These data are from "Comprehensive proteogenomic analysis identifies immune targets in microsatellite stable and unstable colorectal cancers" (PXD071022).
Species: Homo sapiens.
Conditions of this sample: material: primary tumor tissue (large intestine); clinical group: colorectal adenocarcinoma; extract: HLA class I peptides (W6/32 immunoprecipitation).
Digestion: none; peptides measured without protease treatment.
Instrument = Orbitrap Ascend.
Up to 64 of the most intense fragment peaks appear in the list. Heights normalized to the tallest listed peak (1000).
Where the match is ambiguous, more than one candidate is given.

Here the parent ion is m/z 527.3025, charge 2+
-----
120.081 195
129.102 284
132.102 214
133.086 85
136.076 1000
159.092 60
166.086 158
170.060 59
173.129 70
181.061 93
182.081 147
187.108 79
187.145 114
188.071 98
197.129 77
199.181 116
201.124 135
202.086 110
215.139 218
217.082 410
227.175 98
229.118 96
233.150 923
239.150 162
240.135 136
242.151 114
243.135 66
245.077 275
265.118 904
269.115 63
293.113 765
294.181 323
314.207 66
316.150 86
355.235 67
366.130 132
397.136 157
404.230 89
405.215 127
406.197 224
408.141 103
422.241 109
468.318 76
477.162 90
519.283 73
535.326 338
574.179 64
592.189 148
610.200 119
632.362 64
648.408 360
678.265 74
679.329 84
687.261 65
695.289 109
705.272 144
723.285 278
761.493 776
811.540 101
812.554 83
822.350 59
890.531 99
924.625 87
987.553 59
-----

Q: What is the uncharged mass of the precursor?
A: Take the m/z, subtract 1.00728, multiply what remains by 2, and you get 1052.590 Da.

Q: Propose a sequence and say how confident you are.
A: YELLIQKF
P(correct): 0.99

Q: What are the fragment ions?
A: Y immonium (136.076); a2 (265.118); y6 (761.493); b2 (293.113); y5 (648.408); y4 (535.326); y2 (294.181); b3 (406.197); int(EL-CO) (215.139); F immonium (120.081); y1 (166.086); y3-NH3 (405.215); int(LL-CO) (199.181); int(IQ) (242.151); y3 (422.241); y7 (890.531); int(LL) (227.175); y3-H2O (404.230); int(LLIQ) (468.318); b4 (519.283); int(LIQ) (355.235); int(EL) (243.135); b5 (632.362)
Likely also present: DEYSDLVTL, charge 2, m/z 527.75; its peaks: y1 (132.102); y2 (233.150); b2 (245.077); b3 (408.141); b5 (610.200); b6 (723.285); b7 (822.350)